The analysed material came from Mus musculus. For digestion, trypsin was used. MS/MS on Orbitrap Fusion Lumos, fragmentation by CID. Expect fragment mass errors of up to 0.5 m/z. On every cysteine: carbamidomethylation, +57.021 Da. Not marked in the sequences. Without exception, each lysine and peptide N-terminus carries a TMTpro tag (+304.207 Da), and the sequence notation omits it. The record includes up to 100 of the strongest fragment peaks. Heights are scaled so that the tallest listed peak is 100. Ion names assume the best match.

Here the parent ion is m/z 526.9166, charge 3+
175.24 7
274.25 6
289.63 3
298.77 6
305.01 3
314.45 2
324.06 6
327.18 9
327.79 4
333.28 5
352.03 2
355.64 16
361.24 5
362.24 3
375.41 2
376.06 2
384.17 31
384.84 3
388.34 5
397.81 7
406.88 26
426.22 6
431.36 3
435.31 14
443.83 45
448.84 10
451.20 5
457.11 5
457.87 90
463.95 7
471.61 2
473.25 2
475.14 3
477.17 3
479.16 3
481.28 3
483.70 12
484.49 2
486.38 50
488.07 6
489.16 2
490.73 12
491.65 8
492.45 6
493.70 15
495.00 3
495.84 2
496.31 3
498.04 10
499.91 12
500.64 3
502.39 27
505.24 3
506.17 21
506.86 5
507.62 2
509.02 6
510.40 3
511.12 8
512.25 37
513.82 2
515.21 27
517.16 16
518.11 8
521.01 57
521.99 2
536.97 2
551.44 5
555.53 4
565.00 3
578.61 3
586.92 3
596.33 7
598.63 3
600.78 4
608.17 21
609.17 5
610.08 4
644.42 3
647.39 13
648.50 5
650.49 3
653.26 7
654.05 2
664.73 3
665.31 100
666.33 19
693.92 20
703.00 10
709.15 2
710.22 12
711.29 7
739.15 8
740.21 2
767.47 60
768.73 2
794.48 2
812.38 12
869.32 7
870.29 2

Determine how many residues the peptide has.
13 residues long.

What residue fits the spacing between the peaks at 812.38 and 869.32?
The distance between the peaks is 56.94, which fits the residue mass of glycine (G), 57.02.

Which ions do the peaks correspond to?
274.25  y2
361.24  y3
608.17  y5
665.31  y6
812.38  y7
406.88  y7^2+
869.32  y8
435.31  y8^2+
596.33  b3
710.22  b5
767.47  b6
384.17  b6^2+
457.87  b7^2+
486.38  b8^2+
703.00  b12^2+
448.84  b7-H2O^2+
693.92  b12-H2O^2+
666.33  y6 isotope
711.29  b5 isotope
870.29  y8 isotope

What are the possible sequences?
GSM(+15.99)GGGFGSCSVR, probability 99%

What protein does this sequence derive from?
Keratin, type I cytoskeletal 24 (Krt24, A1L317), residues 62 to 74.